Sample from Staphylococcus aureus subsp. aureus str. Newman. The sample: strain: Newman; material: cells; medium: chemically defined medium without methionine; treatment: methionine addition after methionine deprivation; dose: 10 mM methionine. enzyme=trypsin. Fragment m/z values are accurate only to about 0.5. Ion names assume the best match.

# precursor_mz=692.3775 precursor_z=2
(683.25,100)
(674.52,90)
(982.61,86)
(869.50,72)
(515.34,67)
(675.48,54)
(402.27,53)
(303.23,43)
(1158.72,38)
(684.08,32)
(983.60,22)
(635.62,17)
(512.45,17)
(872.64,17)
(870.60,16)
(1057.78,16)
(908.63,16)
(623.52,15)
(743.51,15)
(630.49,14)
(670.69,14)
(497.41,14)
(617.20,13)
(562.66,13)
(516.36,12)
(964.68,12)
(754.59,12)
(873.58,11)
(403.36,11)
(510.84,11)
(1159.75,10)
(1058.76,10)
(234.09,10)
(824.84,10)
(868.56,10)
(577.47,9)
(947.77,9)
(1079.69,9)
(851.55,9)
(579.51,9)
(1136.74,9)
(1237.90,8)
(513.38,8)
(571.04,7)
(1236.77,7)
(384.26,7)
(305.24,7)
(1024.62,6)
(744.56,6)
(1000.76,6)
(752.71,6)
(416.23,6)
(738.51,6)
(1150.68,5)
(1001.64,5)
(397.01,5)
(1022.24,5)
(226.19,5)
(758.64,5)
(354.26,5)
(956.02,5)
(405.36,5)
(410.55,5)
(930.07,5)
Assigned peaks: y2 (234.09) | y3 (305.24) | y4 (402.27) | y5 (515.34) | y6 (630.49) | y7 (743.51) | y8 (872.64) | y9 (1000.76) | y10 (1057.78) | y11 (1158.72) | b2 (226.19) | b5 (512.45) | b7 (754.59) | b8 (869.50) | b9 (982.61) | b10 (1079.69) | b11 (1150.68) | b12 (1237.90) | y5-H2O (497.41) | y11-H2O++ (571.04) | b6-H2O (623.52) | b8-H2O (851.55) | b9-H2O (964.68) | parent-H2O++ (683.25) | y4 isotope (403.36) | y5 isotope (516.36) | y7 isotope (744.56) | b8 isotope (870.60) | y8 isotope (873.58) | b9 isotope (983.60) | y10 isotope (1058.76) | y11 isotope (1159.75)
Proposed peptide: PQTGKEIDIPASK
Match confidence: 0.99
Competing matches: nothing close
PTMs: none; Elemental formula: C60H102N16O21; Theoretical neutral mass: 1382.7405 Da; Mass error: -0.1 ppm; Explained intensity: 61%; Backbone bonds with an ion: 11 of 12; Source protein: DNA-binding protein HU (hup, Q99U17); Neutral mass: 1382.740 Da; Cleavage: one end was not made by the enzyme; Residues whose order the peaks leave open: P1-Q2